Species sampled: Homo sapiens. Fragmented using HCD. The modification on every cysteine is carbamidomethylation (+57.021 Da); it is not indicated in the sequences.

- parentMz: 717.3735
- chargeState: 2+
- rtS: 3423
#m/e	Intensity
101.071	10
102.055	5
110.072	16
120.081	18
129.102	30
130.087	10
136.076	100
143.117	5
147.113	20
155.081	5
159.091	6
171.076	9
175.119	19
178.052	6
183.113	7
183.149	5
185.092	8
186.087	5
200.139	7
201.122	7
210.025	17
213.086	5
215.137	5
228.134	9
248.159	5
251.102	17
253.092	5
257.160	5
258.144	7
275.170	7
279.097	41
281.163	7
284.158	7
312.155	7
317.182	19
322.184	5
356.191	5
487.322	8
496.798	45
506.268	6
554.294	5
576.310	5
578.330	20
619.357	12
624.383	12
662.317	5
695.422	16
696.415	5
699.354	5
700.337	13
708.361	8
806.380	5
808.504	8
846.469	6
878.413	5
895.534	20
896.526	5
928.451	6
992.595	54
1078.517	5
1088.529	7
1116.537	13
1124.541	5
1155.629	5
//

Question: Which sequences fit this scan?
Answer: YDYPSIAHLVQK
Conf.: 99%

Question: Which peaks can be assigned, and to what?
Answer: imm. Q at 101.071, imm. H at 110.072, y1-H2O+ at 129.102, y1-NH3+ at 130.087, imm. Y at 136.076, y1+ at 147.113, int(SI-H2O) at 183.113, int(PS) at 185.092, int(VQ-CO) at 200.139, int(SI) at 201.122, int(VQ) at 228.134, a2+ at 251.102, y2-H2O+ at 257.160, y2-NH3+ at 258.144, y2+ at 275.170, b2+ at 279.097, y4+ at 487.322, y9++ at 496.798, int(PSIAH) at 506.268, y10++ at 578.330, int(PSIAHL) at 619.357, y5+ at 624.383, y6+ at 695.422, prec-H2O++ at 708.361, y7+ at 808.504, y8+ at 895.534, y9+ at 992.595

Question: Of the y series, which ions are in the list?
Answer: y1, y2, y4, y5, y6, y7, y8, y9 and y10.

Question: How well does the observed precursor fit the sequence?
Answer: Theoretical m/z 717.3748; mass error -1.8 ppm.

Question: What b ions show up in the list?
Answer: b2.

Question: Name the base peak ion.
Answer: The ion observed at m/z 136.076 is imm. Y. It represents the immonium ion of tyrosine.